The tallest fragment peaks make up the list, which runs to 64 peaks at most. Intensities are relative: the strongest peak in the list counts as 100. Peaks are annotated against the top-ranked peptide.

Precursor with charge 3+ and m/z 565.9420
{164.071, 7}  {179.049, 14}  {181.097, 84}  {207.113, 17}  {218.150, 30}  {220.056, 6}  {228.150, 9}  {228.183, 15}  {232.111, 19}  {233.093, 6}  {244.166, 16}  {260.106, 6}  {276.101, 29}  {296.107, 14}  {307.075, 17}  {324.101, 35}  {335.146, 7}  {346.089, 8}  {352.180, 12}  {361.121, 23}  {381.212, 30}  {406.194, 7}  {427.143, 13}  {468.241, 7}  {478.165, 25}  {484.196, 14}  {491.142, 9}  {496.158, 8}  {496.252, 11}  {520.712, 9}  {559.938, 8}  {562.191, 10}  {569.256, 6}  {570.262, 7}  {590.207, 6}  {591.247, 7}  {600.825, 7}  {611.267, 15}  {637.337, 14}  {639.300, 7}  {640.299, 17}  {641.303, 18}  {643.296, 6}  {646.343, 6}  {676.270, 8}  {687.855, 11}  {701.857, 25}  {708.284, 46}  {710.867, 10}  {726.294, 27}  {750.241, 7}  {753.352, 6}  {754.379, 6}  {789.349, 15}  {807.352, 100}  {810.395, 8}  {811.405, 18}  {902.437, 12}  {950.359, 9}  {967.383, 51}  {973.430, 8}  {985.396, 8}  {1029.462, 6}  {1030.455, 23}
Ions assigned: 179.049 y1, 276.101 y2, 676.270 y5, 789.349 y6, 902.437 y7, 600.825 y9++, 646.343 b11++, 710.867 b12++, 478.165 b5-H2O, 591.247 b6-H2O, 637.337 b11-H2O++, 701.857 b12-H2O++, 559.938 precursor-H2O+++
Sequence: EGGHDIK[Carbamidomethyl]IIRDEPC[Carbamidomethyl]
P(correct): 75%
Neutral mass: 1694.804 Da

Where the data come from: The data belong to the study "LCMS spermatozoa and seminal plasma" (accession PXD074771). Biological source: Equus caballus. Conditions of this sample: material: seminal plasma. Digestion: trypsin. Spectra were acquired by HCD fragmentation; the instrument was Q Exactive HF.